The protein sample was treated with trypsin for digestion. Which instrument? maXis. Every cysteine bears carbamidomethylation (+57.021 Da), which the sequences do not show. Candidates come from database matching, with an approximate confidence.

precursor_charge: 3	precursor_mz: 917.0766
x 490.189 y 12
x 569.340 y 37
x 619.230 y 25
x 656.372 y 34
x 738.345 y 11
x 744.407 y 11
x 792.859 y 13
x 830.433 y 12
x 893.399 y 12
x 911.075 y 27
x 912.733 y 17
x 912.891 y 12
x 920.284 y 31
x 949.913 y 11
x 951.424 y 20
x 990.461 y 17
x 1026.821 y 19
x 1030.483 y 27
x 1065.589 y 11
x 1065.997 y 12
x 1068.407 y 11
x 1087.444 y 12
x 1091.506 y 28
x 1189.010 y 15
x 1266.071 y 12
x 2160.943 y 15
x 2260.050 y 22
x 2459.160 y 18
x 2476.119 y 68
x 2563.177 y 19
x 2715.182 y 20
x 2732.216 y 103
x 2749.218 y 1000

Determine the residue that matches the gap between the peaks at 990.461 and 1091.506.
The peaks are 101.045 apart, matching threonine (T) with residue mass 101.048.

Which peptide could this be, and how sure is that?
WSTDEANTYFKEWTCSSSPSLPR
P(correct): 99%

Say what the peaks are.
b4 (490.189), y5 (569.340), b5 (619.230), y6 (656.372), y8 (830.433), p-18^3 (911.075), y9 (990.461), y17^2 (1030.483), y18^2 (1065.997), b9 (1068.407), y10 (1091.506), y19 (2260.050), y21 (2476.119), y22 (2563.177), p (2749.218)

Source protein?
Intelectin-1 (ITLN1, Q8WWA0), residues 17 to 39.

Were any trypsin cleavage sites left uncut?
The missed-cleavage count is 1, with no cut after K11.

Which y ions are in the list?
y5, y6, y8, y9, y10, y17, y18, y19, y21 and y22.

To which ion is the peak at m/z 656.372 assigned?
m/z 656.372 corresponds to y6, i.e. the last 6 residues (SPSLPR), charge 1+.